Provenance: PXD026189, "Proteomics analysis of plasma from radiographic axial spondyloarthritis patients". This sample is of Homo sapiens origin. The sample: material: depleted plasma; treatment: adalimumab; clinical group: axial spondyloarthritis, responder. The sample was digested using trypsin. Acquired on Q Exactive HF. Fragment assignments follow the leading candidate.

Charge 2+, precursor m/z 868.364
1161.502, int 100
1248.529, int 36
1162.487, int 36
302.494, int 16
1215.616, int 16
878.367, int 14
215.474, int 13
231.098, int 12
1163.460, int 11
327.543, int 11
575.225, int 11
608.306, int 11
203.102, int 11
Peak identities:
- y11, 1161.502
- y12, 1248.529
- y8, 878.367
- b2, 231.098
- b5, 575.225
- a2, 203.102
Assignment: TEEQSPGEGDGNC(cam)VTR
Probability correct: 90%
Molecular formula: C66H106N22O31S; Share of listed intensity explained: 62%; Backbone bonds with an ion: 4 of 15; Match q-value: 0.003; Source protein: Ceruloplasmin (CP, P00450); Location: 162-177; Measured neutral mass: 1734.713 Da; Order not fixed by the main ion series: T1-E2, E3-Q4, P6-E8, G9-R16